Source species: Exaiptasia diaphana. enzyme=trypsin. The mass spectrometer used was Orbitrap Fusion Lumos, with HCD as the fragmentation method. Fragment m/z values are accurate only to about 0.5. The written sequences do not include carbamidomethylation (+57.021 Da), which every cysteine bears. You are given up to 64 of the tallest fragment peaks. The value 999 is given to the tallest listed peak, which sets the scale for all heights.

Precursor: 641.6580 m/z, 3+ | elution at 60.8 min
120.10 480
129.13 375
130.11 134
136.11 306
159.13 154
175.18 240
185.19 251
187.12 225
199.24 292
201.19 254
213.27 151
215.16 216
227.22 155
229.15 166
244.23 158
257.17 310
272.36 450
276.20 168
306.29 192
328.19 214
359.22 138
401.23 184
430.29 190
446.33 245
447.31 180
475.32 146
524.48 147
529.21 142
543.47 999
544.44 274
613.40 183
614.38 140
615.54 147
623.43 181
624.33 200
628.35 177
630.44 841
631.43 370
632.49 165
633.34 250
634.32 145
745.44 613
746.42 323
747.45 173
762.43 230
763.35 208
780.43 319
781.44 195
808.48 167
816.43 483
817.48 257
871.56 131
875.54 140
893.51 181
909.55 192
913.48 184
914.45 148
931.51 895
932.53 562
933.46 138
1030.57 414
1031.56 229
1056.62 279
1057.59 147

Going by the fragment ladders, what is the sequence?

The precursor has m/z 641.6580 and charge 3+, which gives a neutral mass of 1921.952 Da.

From a start of water plus a proton (19.018), the y ions read from the C-terminal end:
y1 175.18: +156.16 = R
y2 276.20: +101.02 = T
y4 446.33: +170.13 = a gap that may be A + V, or G + L/I (this step gives no order)
y5 543.47: +97.14 = P
y6 630.44: +86.97 = S
y7 745.44: +115.00 = D
y8 816.43: +70.99 = A
y9 931.51: +115.08 = D
y10 1030.57: +99.06 = V
Step from the final y ion to the whole peptide (MH+): 892.39 = a gap of unknown composition

b series, N-terminal end first, starting from the mass of a proton (1.007):
b ion 129.13: +128.12 = a gap that may be K/Q, or A + G (this step gives no order)
b ion 257.17: +128.04 = K/Q
b ion 328.19: +71.02 = A
b ion 475.32: +147.13 = F
b ion 633.34: +158.02 = a gap that may be A + S, or G + T (this step gives no order)
b ion 780.43: +147.09 = F
b ion 893.51: +113.08 = L/I

These steps get as far as {128.12}(K/Q)AF{158.02}FLVDADSP{170.13}TR, leaving the gaps open. L stands for leucine or isoleucine, which have the same mass.

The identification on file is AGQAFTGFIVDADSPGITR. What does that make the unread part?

128.12 Da is AG, whose residues add up to 128.059.
158.02 Da is TG, whose residues add up to 158.069.
170.13 Da is GI, whose residues add up to 170.106.
The peptide's calculated mass is 1921.953 Da.

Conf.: 99%
Peak labels: y5 (543.47), y9 (931.51), y6 (630.44), y7 (745.44), y9 isotope (932.53), y8 (816.43), F immonium (120.10), y5++ (272.36), y10 (1030.57), b2 (129.13), y6 isotope (631.43), y7 isotope (746.42), b8 (780.43), b3 (257.17), y5 isotope (544.44), y8 isotope (817.48), b7 (633.34), y4 (446.33), y1 (175.18), b8-H2O (762.43), y10 isotope (1031.56), b4 (328.19), b8 isotope (781.44), y9-H2O (913.48), y6-NH3 (613.40), b9 (893.51), y2 (276.20), a3 (229.15), b5 (475.32)